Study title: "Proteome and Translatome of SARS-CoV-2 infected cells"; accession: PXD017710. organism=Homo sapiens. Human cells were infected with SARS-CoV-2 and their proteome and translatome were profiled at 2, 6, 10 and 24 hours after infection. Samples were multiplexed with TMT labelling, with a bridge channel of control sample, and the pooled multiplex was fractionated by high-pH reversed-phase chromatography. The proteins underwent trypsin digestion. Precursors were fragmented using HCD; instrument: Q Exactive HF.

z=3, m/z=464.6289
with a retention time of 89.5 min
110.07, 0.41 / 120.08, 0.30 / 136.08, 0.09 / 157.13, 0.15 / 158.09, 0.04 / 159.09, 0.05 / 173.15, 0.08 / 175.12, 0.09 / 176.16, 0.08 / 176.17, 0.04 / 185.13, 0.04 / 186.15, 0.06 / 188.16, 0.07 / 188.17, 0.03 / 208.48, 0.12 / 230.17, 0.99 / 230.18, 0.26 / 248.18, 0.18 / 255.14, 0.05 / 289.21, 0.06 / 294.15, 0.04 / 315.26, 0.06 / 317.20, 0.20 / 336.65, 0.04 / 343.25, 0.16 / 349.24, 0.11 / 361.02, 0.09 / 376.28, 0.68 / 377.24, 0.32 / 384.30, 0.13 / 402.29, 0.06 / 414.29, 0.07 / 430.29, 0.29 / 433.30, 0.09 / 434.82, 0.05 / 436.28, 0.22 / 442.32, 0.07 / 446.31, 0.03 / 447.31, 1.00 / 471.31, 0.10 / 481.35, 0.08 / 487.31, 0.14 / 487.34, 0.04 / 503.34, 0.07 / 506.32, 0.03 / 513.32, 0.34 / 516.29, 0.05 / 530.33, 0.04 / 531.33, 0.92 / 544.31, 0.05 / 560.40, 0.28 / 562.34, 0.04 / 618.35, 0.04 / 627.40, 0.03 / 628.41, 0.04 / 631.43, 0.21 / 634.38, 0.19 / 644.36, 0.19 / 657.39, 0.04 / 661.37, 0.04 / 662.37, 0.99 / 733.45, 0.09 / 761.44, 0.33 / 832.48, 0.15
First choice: [TMT6plex]-SLTMVALAK[TMT6plex]
Confidence: confident
Mods: a TMT 6/10/11-plex tag on the N-terminus and a TMT 6/10/11-plex tag on K9; Molecular formula: C57[13C]8H116N12[15N]2O16S; Mass error: +1.8 ppm; Explained intensity: 63%; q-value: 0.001
Labelled peaks:
- 157.13: int AL-CO
- 185.13: int AL
- 230.17: cleaved tag
- 289.21: a1
- 317.20: b1
- 376.28: y1
- 402.29: a2
- 430.29: b2
- 447.31: y2
- 503.34: a3
- 513.32: b3-H2O
- 531.33: b3
- 560.40: y3
- 631.43: y4
- 634.38: a4
- 644.36: b4-H2O
- 662.37: b4
- 733.45: a5
- 761.44: b5
- 832.48: b6